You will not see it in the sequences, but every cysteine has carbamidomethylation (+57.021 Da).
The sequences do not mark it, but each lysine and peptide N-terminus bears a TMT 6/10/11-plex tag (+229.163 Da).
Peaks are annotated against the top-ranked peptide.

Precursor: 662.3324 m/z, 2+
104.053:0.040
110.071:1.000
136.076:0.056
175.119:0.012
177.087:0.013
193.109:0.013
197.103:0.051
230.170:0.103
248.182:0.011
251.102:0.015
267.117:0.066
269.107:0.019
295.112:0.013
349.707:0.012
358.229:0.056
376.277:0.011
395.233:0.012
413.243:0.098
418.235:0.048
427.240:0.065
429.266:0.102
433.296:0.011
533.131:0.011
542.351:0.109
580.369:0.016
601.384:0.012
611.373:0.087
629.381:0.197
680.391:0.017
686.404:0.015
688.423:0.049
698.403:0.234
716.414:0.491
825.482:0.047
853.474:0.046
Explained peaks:
110.071 → immonium H
716.414 → b5
698.403 → b5-H2O
629.381 → b4
542.351 → b3
230.170 → cleaved tag
429.266 → b2
611.373 → b4-H2O
267.117 → internal MY-CO
427.240 → b6(2+)
358.229 → b1
136.076 → immonium Y
688.423 → a5
418.235 → b6-H2O(2+)
825.482 → a6
853.474 → b6
104.053 → immonium M
269.107 → internal HM
251.102 → internal YS
295.112 → internal MY
177.087 → y2
601.384 → a4
Possible peptides:
1. QALSSHMYSA	99%
Mods: only the fixed ones; Elemental formula: C54[13C]4H91N14[15N]O18S; Monoisotopic mass: 1322.6492 Da; Cleavages seen: 7 of 9; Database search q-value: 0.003; Protein: Mitotic checkpoint serine/threonine-protein kinase BUB1 (BUB1, O43683); Residues: 664-673; Peptide ends: one end was not made by the enzyme

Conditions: The sample analysed here came from Homo sapiens. Sample details: material: lysate mix of HEK293, K-562, HepG2 cells and placenta; method: kinobeads pull-down, TMT labelled. The digesting enzyme was trypsin.